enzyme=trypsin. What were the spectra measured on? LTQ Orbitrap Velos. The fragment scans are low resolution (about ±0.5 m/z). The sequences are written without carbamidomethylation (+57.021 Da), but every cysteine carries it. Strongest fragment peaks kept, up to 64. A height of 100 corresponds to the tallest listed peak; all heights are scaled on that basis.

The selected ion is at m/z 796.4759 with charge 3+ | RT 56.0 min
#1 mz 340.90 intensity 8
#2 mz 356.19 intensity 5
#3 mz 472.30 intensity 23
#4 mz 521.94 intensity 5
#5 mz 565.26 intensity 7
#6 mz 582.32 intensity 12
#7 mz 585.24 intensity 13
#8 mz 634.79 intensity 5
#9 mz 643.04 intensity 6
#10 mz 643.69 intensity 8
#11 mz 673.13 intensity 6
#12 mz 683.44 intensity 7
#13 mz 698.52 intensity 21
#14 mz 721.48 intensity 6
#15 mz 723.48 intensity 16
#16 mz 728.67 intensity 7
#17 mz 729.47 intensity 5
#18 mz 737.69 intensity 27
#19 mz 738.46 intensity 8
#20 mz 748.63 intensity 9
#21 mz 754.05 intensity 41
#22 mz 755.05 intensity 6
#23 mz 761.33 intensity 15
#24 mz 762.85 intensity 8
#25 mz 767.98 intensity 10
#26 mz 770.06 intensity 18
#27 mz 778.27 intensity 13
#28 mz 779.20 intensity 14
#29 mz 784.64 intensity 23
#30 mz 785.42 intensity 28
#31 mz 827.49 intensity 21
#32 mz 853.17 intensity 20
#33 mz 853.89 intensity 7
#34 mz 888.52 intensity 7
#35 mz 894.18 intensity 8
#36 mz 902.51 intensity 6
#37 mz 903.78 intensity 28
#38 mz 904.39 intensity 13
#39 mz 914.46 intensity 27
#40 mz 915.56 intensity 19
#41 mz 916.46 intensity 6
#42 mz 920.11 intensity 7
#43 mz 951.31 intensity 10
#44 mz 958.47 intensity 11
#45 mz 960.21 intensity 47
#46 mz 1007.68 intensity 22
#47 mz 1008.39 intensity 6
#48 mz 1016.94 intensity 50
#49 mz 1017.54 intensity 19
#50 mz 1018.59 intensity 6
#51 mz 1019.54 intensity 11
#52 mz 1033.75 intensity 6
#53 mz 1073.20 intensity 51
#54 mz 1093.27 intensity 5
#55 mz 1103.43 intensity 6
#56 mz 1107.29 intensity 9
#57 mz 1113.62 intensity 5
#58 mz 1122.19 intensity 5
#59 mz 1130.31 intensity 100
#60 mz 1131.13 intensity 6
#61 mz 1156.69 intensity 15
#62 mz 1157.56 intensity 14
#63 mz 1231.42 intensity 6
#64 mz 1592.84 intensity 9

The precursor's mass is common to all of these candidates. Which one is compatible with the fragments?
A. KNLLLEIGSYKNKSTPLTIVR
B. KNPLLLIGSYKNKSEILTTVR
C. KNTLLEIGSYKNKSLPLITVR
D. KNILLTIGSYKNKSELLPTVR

D, sequence KNILLTIGSYKNKSELLPTVR.

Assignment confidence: 0.99
Peak identities:
356.19	b3
472.30	y4
521.94	y9++
582.32	b5
585.24	y5
643.04	y11++
683.44	b6
698.52	y6
728.67	b13-H2O++
737.69	b13++
754.05	y20+++
767.98	y13++
827.49	y7
853.17	y15++
902.51	b16++
903.78	y16++
914.46	y8
915.56	y8 isotope
958.47	b17++
960.21	y17++
1016.94	y18++
1073.20	y19++
1107.29	b20++
1130.31	y20++
1156.69	y10
1157.56	y10 isotope